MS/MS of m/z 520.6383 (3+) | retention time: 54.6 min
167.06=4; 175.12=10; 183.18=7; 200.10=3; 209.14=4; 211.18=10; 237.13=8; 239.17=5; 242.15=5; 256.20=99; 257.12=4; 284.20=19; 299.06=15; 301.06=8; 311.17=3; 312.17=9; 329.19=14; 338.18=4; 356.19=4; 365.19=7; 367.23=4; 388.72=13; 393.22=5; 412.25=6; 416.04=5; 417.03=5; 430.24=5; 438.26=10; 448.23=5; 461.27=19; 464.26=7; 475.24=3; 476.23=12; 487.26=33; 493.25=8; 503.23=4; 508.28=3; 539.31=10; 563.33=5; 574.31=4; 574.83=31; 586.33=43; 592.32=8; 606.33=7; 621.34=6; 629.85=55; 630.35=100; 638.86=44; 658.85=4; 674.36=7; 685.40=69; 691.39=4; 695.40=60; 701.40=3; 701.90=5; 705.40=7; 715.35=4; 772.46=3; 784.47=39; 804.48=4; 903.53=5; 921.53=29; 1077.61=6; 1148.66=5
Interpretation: (+57.02)-ILQAGVHVVVGTPGR [80%] or something else [20%]
Fragment ions:
167.06=4 n/a; 175.12=10 y(1); 183.18=7 n/a; 200.10=3 internal QA; 209.14=4 internal VH-CO; 211.18=10 n/a; 237.13=8 internal VH; 239.17=5 n/a; 242.15=5 internal LQ; 256.20=99 a(2); 257.12=4 internal QAG; 284.20=19 b(2); 299.06=15 n/a; 301.06=8 n/a; 311.17=3 n/a; 312.17=9 y(3)-NH3; 329.19=14 y(3); 338.18=4 n/a; 356.19=4 internal QAGV; 365.19=7 internal AGVH; 367.23=4 n/a; 388.72=13 b(7) 2+; 393.22=5 internal GVHV; 412.25=6 b(3); 416.04=5 n/a; 417.03=5 n/a; 430.24=5 y(4); 438.26=10 b(8) 2+; 448.23=5 n/a; 461.27=19 y(9) 2+; 464.26=7 n/a; 475.24=3 n/a; 476.23=12 n/a; 487.26=33 y(5); 493.25=8 n/a; 503.23=4 n/a; 508.28=3 n/a; 539.31=10 y(11) 2+; 563.33=5 n/a; 574.31=4 n/a; 574.83=31 y(12) 2+; 586.33=43 y(6); 592.32=8 n/a; 606.33=7 n/a; 621.34=6 n/a; 629.85=55 y(13)-H2O 2+; 630.35=100 y(13)-NH3 2+; 638.86=44 y(13) 2+; 658.85=4 n/a; 674.36=7 n/a; 685.40=69 y(7); 691.39=4 n/a; 695.40=60 y(14) 2+; 701.40=3 n/a; 701.90=5 n/a; 705.40=7 n/a; 715.35=4 n/a; 772.46=3 n/a; 784.47=39 y(8); 804.48=4 n/a; 903.53=5 n/a; 921.53=29 y(9); 1077.61=6 y(11); 1148.66=5 y(12)

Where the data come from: Organism(s): Arabidopsis thaliana. Protein cleavage by trypsin.